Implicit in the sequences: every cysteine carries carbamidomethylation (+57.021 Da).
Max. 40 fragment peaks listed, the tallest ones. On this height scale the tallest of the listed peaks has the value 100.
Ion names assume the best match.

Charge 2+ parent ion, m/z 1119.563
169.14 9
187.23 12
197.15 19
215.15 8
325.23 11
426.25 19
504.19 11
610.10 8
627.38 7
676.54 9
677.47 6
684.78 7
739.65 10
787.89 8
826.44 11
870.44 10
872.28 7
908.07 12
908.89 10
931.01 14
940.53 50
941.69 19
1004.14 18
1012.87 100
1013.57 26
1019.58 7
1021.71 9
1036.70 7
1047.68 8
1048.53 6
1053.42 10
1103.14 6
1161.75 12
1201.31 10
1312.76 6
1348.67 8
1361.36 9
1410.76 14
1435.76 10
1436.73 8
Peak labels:
1012.87: y(19)^2
197.15: b(2)-H2O
187.23: a(2)
504.19: y(5)
1435.76: y(14)
676.54: y(7)
215.15: b(2)
1436.73: y(14) 13C
1348.67: y(13)
1047.68: y(10)
872.28: b(8)-H2O
1048.53: y(10) 13C
Peptide: TLPVNDYSSTIELEGDGAKTK (prob. 90%)
PTMs: none | Intensity explained: 38%

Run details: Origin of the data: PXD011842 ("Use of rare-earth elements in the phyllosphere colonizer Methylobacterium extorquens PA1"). Sample origin: Methylorubrum extorquens PA1. Recorded for this sample: strain: PA1; material: bacterial cells. Digestion: trypsin. Data were collected with HCD fragmentation on Orbitrap Fusion. Fragments were measured at unit resolution, so match them within 0.5 m/z.